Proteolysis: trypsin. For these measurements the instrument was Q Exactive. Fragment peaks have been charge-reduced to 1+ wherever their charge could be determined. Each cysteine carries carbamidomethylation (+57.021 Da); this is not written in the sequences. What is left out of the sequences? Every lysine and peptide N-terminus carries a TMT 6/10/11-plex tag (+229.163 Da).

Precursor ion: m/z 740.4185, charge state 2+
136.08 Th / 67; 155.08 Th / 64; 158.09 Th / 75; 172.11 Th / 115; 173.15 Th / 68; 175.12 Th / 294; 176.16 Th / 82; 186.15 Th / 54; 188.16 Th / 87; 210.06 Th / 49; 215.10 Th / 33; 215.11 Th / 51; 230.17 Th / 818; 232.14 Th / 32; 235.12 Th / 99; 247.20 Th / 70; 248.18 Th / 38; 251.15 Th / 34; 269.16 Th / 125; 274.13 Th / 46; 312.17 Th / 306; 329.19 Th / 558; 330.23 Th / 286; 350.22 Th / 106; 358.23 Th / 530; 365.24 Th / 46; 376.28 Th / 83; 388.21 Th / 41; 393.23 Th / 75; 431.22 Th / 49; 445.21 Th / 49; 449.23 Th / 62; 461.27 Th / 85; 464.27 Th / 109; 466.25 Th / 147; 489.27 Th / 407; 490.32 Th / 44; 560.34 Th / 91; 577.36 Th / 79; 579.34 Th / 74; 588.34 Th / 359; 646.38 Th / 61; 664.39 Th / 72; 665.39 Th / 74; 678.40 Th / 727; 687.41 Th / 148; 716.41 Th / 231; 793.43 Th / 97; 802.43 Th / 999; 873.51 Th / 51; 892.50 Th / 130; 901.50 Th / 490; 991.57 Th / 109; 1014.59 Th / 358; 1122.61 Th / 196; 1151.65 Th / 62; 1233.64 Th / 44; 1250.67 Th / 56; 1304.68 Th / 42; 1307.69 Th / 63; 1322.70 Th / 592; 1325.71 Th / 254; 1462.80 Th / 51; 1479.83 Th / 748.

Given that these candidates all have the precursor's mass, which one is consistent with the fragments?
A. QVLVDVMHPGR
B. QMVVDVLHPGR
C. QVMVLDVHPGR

B, i.e. QMVVDVLHPGR. How many b and y ions match? 8 for A, 18 for B and 12 for C.

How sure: 0.99
Assignments: y(1) (175.12), y(2) (232.14), y(3) (329.19), y(4) (466.25), y(5) (579.34), y(6) (678.40), y(7) (793.43), y(8) (892.50), y(9) (991.57), y(10) (1122.61), b(1) (358.23), b(2) (489.27), b(3) (588.34), b(4) (687.41), b(5) (802.43), b(6) (901.50), b(7) (1014.59), b(8) (1151.65), y(1)-NH3 (158.09), y(2)-NH3 (215.11), y(3)-NH3 (312.17), y(4)-NH3 (449.23), a(1) (330.23), a(2) (461.27), a(3) (560.34), a(6) (873.51), p (1479.83), PG internal (155.08), VD internal (215.10), HP internal (235.12), LH internal (251.15), VLH internal (350.22), MVVD internal (445.21), cleaved tag (230.17)